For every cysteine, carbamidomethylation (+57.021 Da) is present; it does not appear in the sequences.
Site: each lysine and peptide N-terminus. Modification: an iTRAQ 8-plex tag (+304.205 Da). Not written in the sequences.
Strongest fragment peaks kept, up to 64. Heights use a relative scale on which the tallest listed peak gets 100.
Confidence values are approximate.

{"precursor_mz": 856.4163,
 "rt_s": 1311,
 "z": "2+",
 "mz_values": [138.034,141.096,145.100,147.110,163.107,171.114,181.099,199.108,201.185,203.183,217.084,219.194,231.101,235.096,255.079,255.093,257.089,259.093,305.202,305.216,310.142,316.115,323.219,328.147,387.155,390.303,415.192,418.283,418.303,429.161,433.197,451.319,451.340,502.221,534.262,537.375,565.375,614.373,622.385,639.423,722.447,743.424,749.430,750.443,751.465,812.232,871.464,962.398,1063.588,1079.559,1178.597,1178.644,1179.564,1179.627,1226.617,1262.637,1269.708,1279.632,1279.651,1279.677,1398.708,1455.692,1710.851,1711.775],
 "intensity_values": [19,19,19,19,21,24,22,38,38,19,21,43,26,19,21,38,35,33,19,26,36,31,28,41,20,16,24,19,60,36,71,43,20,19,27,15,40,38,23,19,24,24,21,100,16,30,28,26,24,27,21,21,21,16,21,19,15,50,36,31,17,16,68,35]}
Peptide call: IFGQPSEDTPTES (very high, 99%)
PTMs: only the fixed ones | Chemical formula: C67[13C]7H114N17[15N]O28 | Calculated monoisotopic mass: 1710.8255 Da | Explained intensity: 31% | Observed mass: 1710.818 Da | Residues the ladder does not order: P5-E7, P10-T11, E12-S13
Fragment annotation:
- 235.096: y2 +ES
- 433.197: y4 +PT
- 962.398: y9
- 418.303: b1 +I
- 565.375: b2 +F
- 622.385: b3 +G
- 750.443: b4 +Q
- 1063.588: b7 +PSE
- 1178.597: b8 +D
- 1279.651: b9 +T
- 217.084: y2-H2O
- 415.192: y4-H2O
- 1262.637: b9-NH3
- 390.303: a1
- 537.375: a2
- 429.161: int PSED
- 305.216: whole tag

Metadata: Biological source: Arachis hypogaea. The sample: run type: fraction series; material: shell; extract: high-pH reversed-phase peptide fraction; itraq channels: mixed treatment conditions. Protease: trypsin. Instrument for these spectra: TripleTOF 5600.